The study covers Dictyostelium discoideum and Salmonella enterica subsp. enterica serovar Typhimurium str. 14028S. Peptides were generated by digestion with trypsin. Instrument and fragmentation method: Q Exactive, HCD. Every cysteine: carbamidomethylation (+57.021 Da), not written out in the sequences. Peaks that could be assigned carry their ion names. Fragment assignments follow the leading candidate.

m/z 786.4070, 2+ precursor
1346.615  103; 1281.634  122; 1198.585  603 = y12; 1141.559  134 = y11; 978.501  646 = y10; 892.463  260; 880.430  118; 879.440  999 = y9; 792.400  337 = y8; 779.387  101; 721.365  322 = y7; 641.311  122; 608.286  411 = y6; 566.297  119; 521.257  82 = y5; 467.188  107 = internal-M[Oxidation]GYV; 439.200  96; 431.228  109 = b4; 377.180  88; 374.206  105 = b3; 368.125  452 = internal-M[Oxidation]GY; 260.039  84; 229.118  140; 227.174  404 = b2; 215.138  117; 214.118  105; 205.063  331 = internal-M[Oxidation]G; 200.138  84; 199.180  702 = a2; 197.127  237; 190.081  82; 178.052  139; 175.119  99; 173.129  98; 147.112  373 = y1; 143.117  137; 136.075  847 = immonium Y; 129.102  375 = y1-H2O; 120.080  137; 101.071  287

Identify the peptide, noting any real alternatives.
LIM[Oxidation]GYVSAISGSTEK, very likely, 90%